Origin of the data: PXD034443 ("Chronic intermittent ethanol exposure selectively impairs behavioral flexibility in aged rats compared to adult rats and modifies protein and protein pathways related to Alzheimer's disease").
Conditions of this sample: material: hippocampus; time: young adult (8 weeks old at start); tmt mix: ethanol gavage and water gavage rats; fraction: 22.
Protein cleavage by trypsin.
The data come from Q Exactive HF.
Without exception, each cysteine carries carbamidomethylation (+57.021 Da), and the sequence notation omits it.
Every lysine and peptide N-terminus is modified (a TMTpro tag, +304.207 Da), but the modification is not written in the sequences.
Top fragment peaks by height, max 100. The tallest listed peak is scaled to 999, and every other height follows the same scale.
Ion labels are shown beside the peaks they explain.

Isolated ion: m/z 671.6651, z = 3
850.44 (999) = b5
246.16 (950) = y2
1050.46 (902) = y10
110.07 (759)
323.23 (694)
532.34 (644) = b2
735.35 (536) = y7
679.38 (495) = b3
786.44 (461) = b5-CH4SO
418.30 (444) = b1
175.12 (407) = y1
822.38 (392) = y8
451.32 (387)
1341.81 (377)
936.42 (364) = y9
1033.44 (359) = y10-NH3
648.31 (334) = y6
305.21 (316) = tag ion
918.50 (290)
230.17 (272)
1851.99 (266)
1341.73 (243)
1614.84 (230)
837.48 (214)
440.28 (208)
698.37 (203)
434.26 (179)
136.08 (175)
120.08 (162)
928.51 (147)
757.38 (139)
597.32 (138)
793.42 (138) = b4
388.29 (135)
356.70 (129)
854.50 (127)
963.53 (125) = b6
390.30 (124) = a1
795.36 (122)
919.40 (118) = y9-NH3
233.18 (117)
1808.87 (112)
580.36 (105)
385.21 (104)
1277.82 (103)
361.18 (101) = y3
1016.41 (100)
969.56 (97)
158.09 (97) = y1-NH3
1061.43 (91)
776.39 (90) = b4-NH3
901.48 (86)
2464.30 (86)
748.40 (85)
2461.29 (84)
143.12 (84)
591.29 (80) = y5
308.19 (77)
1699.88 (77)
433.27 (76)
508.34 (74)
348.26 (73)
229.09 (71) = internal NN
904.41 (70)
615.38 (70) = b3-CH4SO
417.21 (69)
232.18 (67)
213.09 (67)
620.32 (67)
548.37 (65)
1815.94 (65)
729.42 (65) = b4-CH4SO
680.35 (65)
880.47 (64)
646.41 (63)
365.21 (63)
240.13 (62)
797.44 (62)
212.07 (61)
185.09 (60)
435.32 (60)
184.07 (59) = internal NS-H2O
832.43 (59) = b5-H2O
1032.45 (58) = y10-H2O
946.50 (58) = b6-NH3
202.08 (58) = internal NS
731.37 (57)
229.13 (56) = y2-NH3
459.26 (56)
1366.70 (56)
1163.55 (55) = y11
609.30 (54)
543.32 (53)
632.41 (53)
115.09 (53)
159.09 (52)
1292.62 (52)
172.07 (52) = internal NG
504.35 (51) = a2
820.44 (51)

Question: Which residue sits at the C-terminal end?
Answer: Arginine (R)

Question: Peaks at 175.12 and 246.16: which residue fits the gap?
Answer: Delta = 71.04; match: alanine (A) (residue mass 71.04).

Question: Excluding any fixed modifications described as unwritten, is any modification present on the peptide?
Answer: Modified: yes (oxidation on M3).

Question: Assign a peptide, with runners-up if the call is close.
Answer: INM[+15.9949]NGINNSSGMVDAR (prob. 0.99)

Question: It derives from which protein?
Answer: Ubiquitin-conjugating enzyme E2 variant 2 (Ube2v2, Q7M767), residues 86 to 101.